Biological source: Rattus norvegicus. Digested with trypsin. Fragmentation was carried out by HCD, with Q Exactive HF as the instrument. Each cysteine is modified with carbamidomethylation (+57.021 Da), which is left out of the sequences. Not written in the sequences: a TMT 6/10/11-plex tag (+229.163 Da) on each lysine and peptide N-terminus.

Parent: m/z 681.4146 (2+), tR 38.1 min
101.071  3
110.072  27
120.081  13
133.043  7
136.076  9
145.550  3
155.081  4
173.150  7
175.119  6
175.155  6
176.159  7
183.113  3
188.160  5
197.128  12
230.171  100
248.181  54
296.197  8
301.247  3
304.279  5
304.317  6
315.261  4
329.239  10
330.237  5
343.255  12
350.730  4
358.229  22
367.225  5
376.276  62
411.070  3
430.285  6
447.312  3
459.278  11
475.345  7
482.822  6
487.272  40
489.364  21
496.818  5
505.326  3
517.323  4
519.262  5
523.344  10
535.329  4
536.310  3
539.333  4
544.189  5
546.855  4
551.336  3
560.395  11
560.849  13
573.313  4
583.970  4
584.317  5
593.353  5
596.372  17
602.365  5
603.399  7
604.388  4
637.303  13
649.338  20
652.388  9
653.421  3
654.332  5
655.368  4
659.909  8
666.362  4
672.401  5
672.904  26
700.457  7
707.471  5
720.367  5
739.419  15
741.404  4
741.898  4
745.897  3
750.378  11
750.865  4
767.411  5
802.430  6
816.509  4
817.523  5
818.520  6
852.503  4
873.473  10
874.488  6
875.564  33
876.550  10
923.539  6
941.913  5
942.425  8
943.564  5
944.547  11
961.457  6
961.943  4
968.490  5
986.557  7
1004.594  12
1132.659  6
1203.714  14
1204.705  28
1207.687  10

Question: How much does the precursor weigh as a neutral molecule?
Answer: 1360.815 Da, calculated as (m/z − 1.00728) × 2.

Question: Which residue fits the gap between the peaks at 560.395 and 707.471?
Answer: The difference is 147.076, which corresponds to phenylalanine (F), residue mass 147.068.

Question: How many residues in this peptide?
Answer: It contains 8 residues.

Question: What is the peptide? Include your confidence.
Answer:
* QQ(deam)PAFALK	99%

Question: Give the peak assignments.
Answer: y1 at 376.276 | y2 at 489.364 | y3 at 560.395 | y4 at 707.471 | y6 at 875.564 | y7 at 1004.594 | b1 at 358.229 | b2 at 487.272 | b3 at 584.317 | b4 at 655.368 | b5 at 802.430 | b6 at 873.473 | b7 at 986.557 | a1 at 330.237 | a2 at 459.278 | parent-H2O++ at 672.401 | parent-NH3++ at 672.904 | Imm-Q at 101.071 | Imm-F at 120.081 | cleaved tag at 230.171